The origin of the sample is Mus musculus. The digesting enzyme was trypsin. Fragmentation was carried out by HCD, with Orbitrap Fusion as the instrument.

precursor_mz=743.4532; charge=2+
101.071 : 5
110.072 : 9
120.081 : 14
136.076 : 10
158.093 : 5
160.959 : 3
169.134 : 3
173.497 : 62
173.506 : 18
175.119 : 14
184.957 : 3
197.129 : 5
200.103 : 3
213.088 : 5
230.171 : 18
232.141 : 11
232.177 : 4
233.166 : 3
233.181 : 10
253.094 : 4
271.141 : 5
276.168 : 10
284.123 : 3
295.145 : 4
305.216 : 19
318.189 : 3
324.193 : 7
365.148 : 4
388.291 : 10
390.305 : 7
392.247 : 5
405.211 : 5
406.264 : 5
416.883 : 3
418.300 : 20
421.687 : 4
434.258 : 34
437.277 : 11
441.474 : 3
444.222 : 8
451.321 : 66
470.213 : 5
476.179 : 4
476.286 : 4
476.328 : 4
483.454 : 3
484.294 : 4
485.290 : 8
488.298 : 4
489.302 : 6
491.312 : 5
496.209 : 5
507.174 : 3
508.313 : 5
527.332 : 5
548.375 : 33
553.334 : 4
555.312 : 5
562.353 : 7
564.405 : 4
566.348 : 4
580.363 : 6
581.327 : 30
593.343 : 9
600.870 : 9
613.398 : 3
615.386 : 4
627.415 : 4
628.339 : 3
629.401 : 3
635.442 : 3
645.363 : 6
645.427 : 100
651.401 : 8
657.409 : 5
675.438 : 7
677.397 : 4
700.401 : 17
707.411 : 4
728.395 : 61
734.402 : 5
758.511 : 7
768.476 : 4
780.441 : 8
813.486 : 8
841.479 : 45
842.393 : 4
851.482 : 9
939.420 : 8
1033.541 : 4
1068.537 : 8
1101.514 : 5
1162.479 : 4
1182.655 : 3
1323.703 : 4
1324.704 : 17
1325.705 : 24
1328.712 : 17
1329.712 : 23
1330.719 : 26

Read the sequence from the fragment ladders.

The precursor ion at m/z 743.4532 carries charge 2+, so its neutral mass is 1484.892 Da.

y series, reading in from the C-terminus, initial value water plus a proton (19.018):
y1 451.321: +432.303 = K(+304.21)
y2 548.375: +97.054 = P
y3 645.427: +97.052 = P
y4 758.511: +113.084 = L/I
Delta mass, final y ion to intact peptide (MH+): 727.39 = an open gap

b series (read from the N-terminus; start 1.007, a proton):
b1 434.258: +433.251 = E with the terminal +304.21
b2 581.327: +147.069 = F
b3 728.395: +147.068 = F
b4 841.479: +113.084 = L/I
The last b ion falls 626.41 short of MH+ minus water, which corresponds to an open gap

Sequence matched: (tmtpro)-EFFLPPK(tmtpro) (theoretical mass 1484.889 Da). These steps cannot tell L from I.

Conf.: 98%
Peaks accounted for: {"451.321": "y1", "548.375": "y2", "645.427": "y3", "758.511": "y4", "434.258": "b1", "581.327": "b2", "728.395": "b3", "841.479": "b4", "627.415": "y3-H2O", "406.264": "a1", "553.334": "a2", "700.401": "a3", "813.486": "a4", "120.081": "imm F", "305.216": "whole tag"}